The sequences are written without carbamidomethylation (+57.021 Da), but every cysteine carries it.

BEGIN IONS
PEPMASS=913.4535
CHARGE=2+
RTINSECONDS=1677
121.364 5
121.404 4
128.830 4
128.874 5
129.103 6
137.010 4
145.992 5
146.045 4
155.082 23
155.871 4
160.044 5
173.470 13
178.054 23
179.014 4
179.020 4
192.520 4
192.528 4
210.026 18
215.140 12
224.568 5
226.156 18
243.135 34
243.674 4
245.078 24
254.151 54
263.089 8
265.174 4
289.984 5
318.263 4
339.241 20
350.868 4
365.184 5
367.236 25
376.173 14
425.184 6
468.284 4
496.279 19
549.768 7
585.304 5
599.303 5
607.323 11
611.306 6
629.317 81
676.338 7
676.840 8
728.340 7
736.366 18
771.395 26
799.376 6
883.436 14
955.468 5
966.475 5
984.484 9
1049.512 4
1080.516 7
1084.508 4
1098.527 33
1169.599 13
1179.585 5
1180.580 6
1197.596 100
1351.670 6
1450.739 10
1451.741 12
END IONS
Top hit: IEGVAHEFTNVPGVIED (confidence 99%)
Formula: C81H124N20O28
Error: +1.7 ppm
Backbone bonds with an ion: 10 of 16
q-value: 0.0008
Protein match: DNA-directed RNA polymerase subunit alpha (rpoA, Q1Q168)
Position in protein: 63-79
Precursor neutral mass: 1824.892 Da
Order taken from the database: I1-E2, G3-H6, P12-G13, E16-D17
Fragment matches: 155.08 -> internal-PG, 215.14 -> a2, 243.14 -> b2, 245.08 -> y2-H2O, 254.15 -> internal-VPG, 263.09 -> y2, 367.24 -> internal-PGVI, 376.17 -> y3, 496.28 -> internal-PGVIE, 549.77 -> b10(2+), 599.30 -> b11(2+), 607.32 -> b6, 611.31 -> y6-H2O, 629.32 -> y6, 676.34 -> b13(2+), 676.84 -> b13(2+) 13C, 736.37 -> b7, 883.44 -> b8, 966.48 -> b9-H2O, 984.48 -> b9, 1080.52 -> b10-H2O, 1098.53 -> b10, 1169.60 -> a11, 1179.59 -> b11-H2O, 1180.58 -> b11-NH3, 1197.60 -> b11, 1351.67 -> b13, 1450.74 -> b14, 1451.74 -> b14 13C

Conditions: This sample is of Candidatus Kuenenia stuttgartensis origin. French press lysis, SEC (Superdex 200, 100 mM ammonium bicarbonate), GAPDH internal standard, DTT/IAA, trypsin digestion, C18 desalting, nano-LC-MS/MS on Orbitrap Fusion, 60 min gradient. Experimental condition: run type: fraction series; strain: CSTR1; material: cell extract; extract: size exclusion fraction F3 (0.5 mL); fraction: F3. Peptides were produced with trypsin as the protease. Fragmentation by HCD; spectra measured on Orbitrap Fusion.